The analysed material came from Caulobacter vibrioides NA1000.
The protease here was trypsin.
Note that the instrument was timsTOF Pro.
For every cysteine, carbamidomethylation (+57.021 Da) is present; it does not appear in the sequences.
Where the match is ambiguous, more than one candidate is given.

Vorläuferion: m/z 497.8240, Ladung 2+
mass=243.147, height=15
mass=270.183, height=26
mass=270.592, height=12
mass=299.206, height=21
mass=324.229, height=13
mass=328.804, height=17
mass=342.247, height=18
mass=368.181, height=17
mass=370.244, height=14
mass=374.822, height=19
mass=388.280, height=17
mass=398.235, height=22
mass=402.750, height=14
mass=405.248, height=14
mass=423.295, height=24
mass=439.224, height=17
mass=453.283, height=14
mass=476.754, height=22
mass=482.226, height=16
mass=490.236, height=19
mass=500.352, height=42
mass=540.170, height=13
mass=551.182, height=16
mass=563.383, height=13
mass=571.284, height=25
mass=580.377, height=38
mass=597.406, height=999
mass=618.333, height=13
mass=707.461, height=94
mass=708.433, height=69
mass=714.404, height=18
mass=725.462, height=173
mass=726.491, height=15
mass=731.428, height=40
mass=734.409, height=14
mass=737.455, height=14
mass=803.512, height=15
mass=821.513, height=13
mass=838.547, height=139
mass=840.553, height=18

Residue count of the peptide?
The peptide is 9 residues long.

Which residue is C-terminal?
It is arginine (R).

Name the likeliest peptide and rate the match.
GVLQPILVR (99%)

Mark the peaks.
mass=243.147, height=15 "?"
mass=270.183, height=26 "b3+"
mass=270.592, height=12 "?"
mass=299.206, height=21 "y5++"
mass=324.229, height=13 "int(PIL)"
mass=328.804, height=17 "?"
mass=342.247, height=18 "?"
mass=368.181, height=17 "?"
mass=370.244, height=14 "y3-NH3+"
mass=374.822, height=19 "?"
mass=388.280, height=17 "?"
mass=398.235, height=22 "b4+"
mass=402.750, height=14 "?"
mass=405.248, height=14 "?"
mass=423.295, height=24 "int(PILV)"
mass=439.224, height=17 "?"
mass=453.283, height=14 "?"
mass=476.754, height=22 "?"
mass=482.226, height=16 "?"
mass=490.236, height=19 "?"
mass=500.352, height=42 "y4+"
mass=540.170, height=13 "?"
mass=551.182, height=16 "?"
mass=563.383, height=13 "?"
mass=571.284, height=25 "?"
mass=580.377, height=38 "y5-NH3+"
mass=597.406, height=999 "y5+"
mass=618.333, height=13 "?"
mass=707.461, height=94 "?"
mass=708.433, height=69 "y6-NH3+"
mass=714.404, height=18 "?"
mass=725.462, height=173 "y6+"
mass=726.491, height=15 "?"
mass=731.428, height=40 "?"
mass=734.409, height=14 "?"
mass=737.455, height=14 "?"
mass=803.512, height=15 "?"
mass=821.513, height=13 "y7-NH3+"
mass=838.547, height=139 "y7+"
mass=840.553, height=18 "?"